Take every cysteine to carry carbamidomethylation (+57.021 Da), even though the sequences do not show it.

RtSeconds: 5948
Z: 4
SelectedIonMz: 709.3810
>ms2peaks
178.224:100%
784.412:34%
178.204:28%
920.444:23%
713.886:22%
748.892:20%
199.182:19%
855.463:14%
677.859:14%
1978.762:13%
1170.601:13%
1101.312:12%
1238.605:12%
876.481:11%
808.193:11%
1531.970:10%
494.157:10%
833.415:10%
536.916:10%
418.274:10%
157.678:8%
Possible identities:
1) LIEEK(+114.04)GAVEALAAALAHISGATSVDQR, probable
Modifications: a diglycine remnant of ubiquitin on K5
Precursor mass error: +0.5 ppm
Share of listed intensity explained: 39%
Bond coverage: 8 of 26
From protein: Nucleolar RNA helicase 2 (DDX21, Q9NR30)
Position in protein: 601-627
Protein's organism: Homo sapiens
Measured neutral mass: 2833.495 Da
Peak identities: y8+ 833.415 | y9+ 920.444 | y11+ 1170.601 | y13++ 677.859 | y15++ 748.892 | y18++ 876.481 | b6+ 784.412 | b7+ 855.463 | a2+ 199.182

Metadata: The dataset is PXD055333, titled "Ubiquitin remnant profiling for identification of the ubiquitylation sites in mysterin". Organism: Homo sapiens. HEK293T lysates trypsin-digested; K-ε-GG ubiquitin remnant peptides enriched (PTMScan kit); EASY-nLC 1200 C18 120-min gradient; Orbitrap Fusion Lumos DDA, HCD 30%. The sample: strain: HEK293T; material: cells; genotype: mysterin wild type overexpression; extract: K-ε-GG ubiquitin remnant peptide enrichment. The digestion used trypsin. Fragmentation was carried out by HCD, with Orbitrap Fusion Lumos as the instrument.